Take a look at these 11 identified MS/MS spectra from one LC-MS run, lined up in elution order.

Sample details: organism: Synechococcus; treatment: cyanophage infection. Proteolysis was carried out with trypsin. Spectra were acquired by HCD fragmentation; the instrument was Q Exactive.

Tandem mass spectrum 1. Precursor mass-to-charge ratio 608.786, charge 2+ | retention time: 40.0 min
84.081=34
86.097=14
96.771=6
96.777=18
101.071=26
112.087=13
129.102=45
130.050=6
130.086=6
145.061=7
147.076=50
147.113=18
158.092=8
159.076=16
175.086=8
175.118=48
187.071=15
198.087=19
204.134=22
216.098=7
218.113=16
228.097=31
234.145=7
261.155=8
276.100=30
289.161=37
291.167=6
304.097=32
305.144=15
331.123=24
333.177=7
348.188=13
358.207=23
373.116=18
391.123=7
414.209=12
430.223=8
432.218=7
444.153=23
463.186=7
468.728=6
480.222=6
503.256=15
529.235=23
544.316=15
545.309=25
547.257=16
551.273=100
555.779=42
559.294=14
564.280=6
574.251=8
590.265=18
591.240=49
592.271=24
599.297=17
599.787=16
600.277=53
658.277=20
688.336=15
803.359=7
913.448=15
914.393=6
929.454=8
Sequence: DAARDEQQQR
P(correct): 99%
Annotated peaks: {"immonium Q": 101.071, "immonium R-NH3": 112.087, "y1-NH3": 158.092, "a2": 159.076, "y1": 175.118, "b2": 187.071, "b4": 414.209, "b5": 529.235, "y9++": 551.273, "y4": 559.294, "parent-NH3++": 600.277, "b6": 658.277, "y5": 688.336, "y6": 803.359, "b8": 914.393}

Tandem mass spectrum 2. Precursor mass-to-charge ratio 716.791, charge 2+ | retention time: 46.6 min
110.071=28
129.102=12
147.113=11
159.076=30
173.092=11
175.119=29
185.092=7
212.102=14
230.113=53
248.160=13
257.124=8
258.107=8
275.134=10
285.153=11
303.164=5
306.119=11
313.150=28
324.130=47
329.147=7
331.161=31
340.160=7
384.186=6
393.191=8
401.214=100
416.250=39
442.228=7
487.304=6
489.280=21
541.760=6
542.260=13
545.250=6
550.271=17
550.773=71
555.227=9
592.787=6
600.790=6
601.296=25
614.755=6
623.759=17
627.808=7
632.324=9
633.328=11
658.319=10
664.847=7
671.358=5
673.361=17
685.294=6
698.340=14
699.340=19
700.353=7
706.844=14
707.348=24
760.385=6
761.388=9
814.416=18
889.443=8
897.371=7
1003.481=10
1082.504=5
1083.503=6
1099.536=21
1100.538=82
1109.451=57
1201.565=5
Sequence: DAHPDSGGSTDSMR
P(correct): 90%
Annotated peaks: {"immonium H": 110.071, "a2": 159.076, "y1": 175.119, "b3-H2O": 306.119, "b3": 324.130, "y3": 393.191, "y11++": 555.227, "y12-H2O++": 614.755, "y12++": 623.759, "y9": 897.371, "y11": 1109.451}

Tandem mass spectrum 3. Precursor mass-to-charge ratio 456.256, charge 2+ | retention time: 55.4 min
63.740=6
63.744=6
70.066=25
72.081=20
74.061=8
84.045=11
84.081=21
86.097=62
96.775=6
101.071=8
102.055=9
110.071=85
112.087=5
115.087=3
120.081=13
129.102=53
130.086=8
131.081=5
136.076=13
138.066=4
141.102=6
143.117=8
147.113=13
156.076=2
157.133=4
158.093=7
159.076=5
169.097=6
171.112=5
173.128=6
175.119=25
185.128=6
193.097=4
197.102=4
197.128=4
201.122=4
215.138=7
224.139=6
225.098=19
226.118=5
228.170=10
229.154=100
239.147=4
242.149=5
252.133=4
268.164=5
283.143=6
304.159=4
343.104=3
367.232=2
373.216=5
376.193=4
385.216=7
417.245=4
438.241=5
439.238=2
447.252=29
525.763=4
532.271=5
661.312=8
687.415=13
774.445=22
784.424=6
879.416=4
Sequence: HSGGITAIR
P(correct): 90%
Annotated peaks: {"immonium T": 74.061, "immonium L/I": 86.097, "immonium H": 110.071, "immonium R-NH3": 112.087, "y1-NH3": 158.093, "y1": 175.119, "a2": 197.102, "b2": 225.098, "parent-H2O++": 447.252, "y7": 687.415, "y8": 774.445}

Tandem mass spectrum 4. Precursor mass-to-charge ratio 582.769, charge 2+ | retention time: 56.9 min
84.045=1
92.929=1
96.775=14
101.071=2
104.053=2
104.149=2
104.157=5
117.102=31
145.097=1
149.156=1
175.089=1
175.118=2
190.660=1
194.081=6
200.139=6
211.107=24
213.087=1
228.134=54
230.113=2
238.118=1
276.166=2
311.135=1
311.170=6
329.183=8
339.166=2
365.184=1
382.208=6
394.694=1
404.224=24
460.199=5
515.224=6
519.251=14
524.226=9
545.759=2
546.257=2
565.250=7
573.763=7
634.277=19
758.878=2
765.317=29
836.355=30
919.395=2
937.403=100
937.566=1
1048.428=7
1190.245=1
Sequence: VQTAMDDGATR
P(correct): 99%
Annotated peaks: {"immonium Q-NH3": 84.045, "immonium Q": 101.071, "immonium M": 104.053, "y1": 175.118, "a2": 200.139, "b2-NH3": 211.107, "b2": 228.134, "int QT": 230.113, "y2": 276.166, "b3-H2O": 311.170, "b3": 329.183, "b4-H2O": 382.208, "y4": 404.224, "y9-H2O++": 460.199, "y5": 519.251, "y10-H2O++": 524.226, "parent-H2O++": 573.763, "y6": 634.277, "y7": 765.317, "y8": 836.355, "y9-H2O": 919.395, "y9": 937.403, "y10-NH3": 1048.428}

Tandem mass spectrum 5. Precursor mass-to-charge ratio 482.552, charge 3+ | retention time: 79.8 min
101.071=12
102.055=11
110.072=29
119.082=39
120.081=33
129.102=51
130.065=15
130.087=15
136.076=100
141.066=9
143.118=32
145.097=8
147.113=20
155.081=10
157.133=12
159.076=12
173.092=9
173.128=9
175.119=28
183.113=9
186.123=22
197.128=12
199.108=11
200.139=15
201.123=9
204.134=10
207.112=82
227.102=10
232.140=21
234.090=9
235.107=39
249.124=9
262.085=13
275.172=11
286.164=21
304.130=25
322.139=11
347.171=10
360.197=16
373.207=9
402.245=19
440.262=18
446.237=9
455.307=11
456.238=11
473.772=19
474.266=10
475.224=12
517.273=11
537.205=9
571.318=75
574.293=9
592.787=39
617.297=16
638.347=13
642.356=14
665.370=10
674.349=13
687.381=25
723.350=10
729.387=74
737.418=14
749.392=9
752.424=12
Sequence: TC(+57.02)GTDSHGIDLGGR
P(correct): 98%
Annotated peaks: {"immonium H": 110.072, "y1": 175.119, "y2": 232.140, "a2": 234.090, "b2": 262.085, "y4": 402.245, "y9++": 456.238, "y5": 517.273, "y12++": 592.787, "y7": 687.381}

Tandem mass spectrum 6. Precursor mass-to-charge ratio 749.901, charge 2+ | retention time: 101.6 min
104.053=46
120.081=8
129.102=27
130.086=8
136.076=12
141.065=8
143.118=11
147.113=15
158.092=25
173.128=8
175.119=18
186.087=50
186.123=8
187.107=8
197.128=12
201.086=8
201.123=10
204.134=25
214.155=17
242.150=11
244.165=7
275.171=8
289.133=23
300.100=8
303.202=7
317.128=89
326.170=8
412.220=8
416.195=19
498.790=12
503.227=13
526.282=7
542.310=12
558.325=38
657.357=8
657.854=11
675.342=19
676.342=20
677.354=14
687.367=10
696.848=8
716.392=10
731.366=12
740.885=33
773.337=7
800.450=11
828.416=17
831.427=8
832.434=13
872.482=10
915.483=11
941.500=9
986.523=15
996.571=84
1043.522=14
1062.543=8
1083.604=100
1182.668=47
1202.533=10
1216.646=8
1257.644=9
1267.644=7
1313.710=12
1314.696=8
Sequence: NAMVSPVLEPDAKK
P(correct): 99%
Annotated peaks: {"immonium M": 104.053, "y1-H2O": 129.102, "y1-NH3": 130.086, "y1": 147.113, "a2": 158.092, "b2": 186.087, "int VS": 187.107, "int PV": 197.128, "a3": 289.133, "b3-NH3": 300.100, "b3": 317.128, "int PDAK": 412.220, "b4": 416.195, "y9++": 498.790, "b5": 503.227, "y10++": 542.310, "y5": 558.325, "y12++": 657.357, "y12++ M+1": 657.854, "y6": 687.367, "y7": 800.450, "y9": 996.571, "y10": 1083.604, "y11": 1182.668, "y12": 1313.710}

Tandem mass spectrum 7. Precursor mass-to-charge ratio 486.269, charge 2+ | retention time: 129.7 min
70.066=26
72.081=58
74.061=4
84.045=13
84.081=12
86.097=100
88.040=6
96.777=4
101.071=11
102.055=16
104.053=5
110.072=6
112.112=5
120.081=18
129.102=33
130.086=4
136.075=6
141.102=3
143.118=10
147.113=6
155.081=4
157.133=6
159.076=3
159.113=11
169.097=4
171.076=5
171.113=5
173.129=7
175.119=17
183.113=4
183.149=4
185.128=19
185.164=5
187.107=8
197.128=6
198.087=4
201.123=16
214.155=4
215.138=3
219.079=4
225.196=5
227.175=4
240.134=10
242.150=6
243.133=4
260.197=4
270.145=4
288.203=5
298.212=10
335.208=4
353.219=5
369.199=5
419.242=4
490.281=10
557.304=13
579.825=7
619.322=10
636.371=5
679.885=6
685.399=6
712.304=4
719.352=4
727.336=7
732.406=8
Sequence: (-17.03)-QKLEAMLR
P(correct): 99%
Annotated peaks: {"a1": 84.045, "immonium K-NH3": 84.081, "immonium L/I": 86.097, "immonium Q": 101.071, "immonium E": 102.055, "immonium M": 104.053, "y1": 175.119, "b2": 240.134, "y2": 288.203, "b3-H2O": 335.208, "b3": 353.219, "y3": 419.242, "y4": 490.281, "y5": 619.322, "y6": 732.406}

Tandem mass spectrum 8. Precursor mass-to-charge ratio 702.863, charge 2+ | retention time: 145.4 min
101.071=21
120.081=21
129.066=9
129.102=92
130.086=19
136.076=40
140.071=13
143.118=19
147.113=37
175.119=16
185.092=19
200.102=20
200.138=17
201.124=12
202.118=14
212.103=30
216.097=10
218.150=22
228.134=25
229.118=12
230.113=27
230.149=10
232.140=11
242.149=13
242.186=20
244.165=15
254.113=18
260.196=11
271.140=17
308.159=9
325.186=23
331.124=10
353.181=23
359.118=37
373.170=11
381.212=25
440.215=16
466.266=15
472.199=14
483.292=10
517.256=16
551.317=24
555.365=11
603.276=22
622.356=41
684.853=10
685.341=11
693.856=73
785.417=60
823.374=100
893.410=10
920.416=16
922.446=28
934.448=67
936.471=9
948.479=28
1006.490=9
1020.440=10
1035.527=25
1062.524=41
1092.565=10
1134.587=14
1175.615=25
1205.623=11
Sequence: QAAVLVPYVEC(+57.02)R
P(correct): 90%
Annotated peaks: {"a1": 101.071, "immonium Y": 136.076, "y1": 175.119, "b2": 200.102, "int AAV": 242.149, "b3-NH3": 254.113, "b3": 271.140, "b4-NH3": 353.181, "b5-NH3": 466.266, "b5": 483.292, "parent-H2O++": 693.856, "y6": 823.374, "y7": 922.446, "y8": 1035.527, "y9": 1134.587, "y10": 1205.623}

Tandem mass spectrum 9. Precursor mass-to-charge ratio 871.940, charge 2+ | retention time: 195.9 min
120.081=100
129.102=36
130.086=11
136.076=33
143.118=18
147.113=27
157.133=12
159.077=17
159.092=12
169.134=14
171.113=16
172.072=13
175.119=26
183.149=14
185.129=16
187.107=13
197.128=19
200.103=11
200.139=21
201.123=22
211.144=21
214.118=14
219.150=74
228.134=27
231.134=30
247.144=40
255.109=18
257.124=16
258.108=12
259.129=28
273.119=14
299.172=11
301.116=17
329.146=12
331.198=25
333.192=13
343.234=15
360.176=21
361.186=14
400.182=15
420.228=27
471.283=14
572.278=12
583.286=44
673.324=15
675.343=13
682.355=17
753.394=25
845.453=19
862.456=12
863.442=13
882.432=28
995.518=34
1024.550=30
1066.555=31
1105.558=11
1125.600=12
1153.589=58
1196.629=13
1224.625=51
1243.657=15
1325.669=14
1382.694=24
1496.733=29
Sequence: FVNGTASALEAVYSWK
P(correct): 99%
Annotated peaks: {"immonium F": 120.081, "y1-H2O": 129.102, "y1-NH3": 130.086, "immonium Y": 136.076, "int AV-CO": 143.118, "y1": 147.113, "int AL-CO": 157.133, "int GT": 159.077, "immonium W": 159.092, "int AV": 171.113, "int NG": 172.072, "int AL": 185.129, "int VN": 214.118, "a2": 219.150, "b2": 247.144, "int NGT-H2O": 255.109, "int NGT": 273.119, "y2": 333.192, "b3": 361.186, "y3": 420.228, "b6-H2O": 572.278, "y4": 583.286, "y5": 682.355, "y6": 753.394, "y7": 882.432, "y8": 995.518, "y9": 1066.555, "y10": 1153.589, "y11": 1224.625, "y12": 1325.669, "y13": 1382.694, "y14": 1496.733}

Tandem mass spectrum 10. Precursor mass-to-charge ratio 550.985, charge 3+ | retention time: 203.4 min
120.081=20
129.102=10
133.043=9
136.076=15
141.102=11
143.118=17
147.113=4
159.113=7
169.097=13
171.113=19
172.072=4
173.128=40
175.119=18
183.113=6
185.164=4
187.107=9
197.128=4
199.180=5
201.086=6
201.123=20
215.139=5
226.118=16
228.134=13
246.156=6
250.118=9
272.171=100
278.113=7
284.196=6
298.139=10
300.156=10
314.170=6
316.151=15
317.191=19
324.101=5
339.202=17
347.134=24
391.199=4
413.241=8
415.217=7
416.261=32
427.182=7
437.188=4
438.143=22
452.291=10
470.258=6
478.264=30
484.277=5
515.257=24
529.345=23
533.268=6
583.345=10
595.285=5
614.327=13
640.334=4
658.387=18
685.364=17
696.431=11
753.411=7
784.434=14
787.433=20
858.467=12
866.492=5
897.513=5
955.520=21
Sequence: VAELLGLPAEELVAAR
P(correct): 99%
Annotated peaks: {"a2": 143.118, "b2": 171.113, "y1": 175.119, "y2": 246.156, "int LLG": 284.196, "int PAE": 298.139, "b3": 300.156, "int AEL": 314.170, "y3": 317.191, "int GLPA": 339.202, "b4": 413.241, "y4": 416.261, "int PAEE": 427.182, "y9++": 478.264, "y5": 529.345, "b6": 583.345, "y6": 658.387, "b7": 696.431, "y7": 787.433, "y8": 858.467, "y9": 955.520}

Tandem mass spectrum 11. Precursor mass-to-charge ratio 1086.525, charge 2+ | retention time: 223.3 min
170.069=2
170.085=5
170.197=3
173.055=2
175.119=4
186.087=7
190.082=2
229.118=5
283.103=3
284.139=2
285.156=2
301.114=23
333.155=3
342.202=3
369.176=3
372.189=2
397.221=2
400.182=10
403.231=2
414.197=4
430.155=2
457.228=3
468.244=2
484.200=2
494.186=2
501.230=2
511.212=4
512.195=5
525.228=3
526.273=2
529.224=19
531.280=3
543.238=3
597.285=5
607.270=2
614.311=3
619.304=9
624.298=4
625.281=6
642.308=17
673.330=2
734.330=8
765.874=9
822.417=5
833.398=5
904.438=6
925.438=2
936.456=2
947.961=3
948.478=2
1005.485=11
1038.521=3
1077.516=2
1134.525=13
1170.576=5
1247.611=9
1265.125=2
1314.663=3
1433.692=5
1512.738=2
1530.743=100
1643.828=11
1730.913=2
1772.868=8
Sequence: DGQVELPWLETAVDSEVER
P(correct): 99%
Annotated peaks: {"b2": 173.055, "y1": 175.119, "int GQ": 186.087, "int VE": 229.118, "b3-H2O": 283.103, "int PW": 284.139, "int GQV": 285.156, "b3": 301.114, "int VEL": 342.202, "a4": 372.189, "int LPW": 397.221, "b4": 400.182, "y3": 403.231, "int GQVE": 414.197, "a5": 501.230, "b5-H2O": 511.212, "b5-NH3": 512.195, "b5": 529.224, "a6": 614.311, "y5": 619.304, "b6-NH3": 625.281, "b6": 642.308, "y6": 734.330, "y13++": 765.874, "y14++": 822.417, "y7": 833.398, "y8": 904.438, "b8": 925.438, "y9": 1005.485, "b9": 1038.521, "parent-H2O++": 1077.516, "y10": 1134.525, "y11": 1247.611, "y12": 1433.692, "y13-H2O": 1512.738, "y13": 1530.743, "y14": 1643.828, "y15": 1772.868}